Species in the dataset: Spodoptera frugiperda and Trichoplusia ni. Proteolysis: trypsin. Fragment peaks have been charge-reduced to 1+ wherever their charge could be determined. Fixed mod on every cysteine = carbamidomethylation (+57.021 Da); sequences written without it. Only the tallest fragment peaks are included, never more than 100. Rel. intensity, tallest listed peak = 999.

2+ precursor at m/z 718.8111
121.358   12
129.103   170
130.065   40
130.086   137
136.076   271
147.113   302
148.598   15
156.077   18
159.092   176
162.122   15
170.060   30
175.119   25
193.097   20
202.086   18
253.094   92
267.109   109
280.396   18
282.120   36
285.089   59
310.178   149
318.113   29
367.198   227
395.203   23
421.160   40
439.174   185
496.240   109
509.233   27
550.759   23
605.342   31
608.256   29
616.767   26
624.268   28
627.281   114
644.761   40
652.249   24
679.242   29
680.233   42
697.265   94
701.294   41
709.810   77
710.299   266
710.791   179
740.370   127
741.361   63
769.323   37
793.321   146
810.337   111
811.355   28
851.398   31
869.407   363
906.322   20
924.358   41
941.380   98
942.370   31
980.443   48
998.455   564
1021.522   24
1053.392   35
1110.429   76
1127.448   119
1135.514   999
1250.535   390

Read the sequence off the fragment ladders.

The 2+ precursor ion, m/z 718.8111, has neutral mass 1435.608 Da.

y ladder from the C-terminus, baseline water + proton = 19.018:
y1 147.113: +128.095 = K
y2 310.178: +163.065 = Y
y3 367.198: +57.020 = G
y4 496.240: +129.042 = E
y5 627.281: +131.041 = M
y6 740.370: +113.089 = L/I
y7 869.407: +129.037 = E
y8 998.455: +129.048 = E
y9 1135.514: +137.059 = H
y10 1250.535: +115.021 = D
Delta mass, final y ion to intact peptide (MH+): 186.08 = W

Reading from the N-terminal end, the b series starts at a proton (1.007):
b 439.174: +438.167 = a gap, left open
b 697.265: +258.091 = perhaps E + E
b 810.337: +113.072 = L/I
b 941.380: +131.043 = M
b 1127.448: +186.068 = possibly W, or A + D, or E + G (order not shown)
From the final b ion to the full peptide (MH+, water subtracted): 291.16 = possibly K + Y (order not shown)

Spectrum assigned to WDHEELMEGYK (calc. 1435.608 Da). Caveat: nothing in these steps tells L from I.

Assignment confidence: 99%
Ions assigned: 129.103 = y1-H2O, 130.086 = y1-NH3, 136.076 = immonium Y, 147.113 = y1, 159.092 = immonium W, 253.094 = int DH, 267.109 = int HE, 310.178 = y2, 318.113 = int MEG, 367.198 = y3, 421.160 = b3-H2O, 439.174 = b3, 496.240 = y4, 509.233 = int HEEL, 616.767 = y10-H2O++, 627.281 = y5, 679.242 = b5-H2O, 697.265 = b5, 709.810 = parent-H2O++, 710.299 = parent-NH3++, 740.370 = y6, 810.337 = b6, 851.398 = y7-H2O, 869.407 = y7, 941.380 = b7, 980.443 = y8-H2O, 998.455 = y8, 1127.448 = b9, 1135.514 = y9, 1250.535 = y10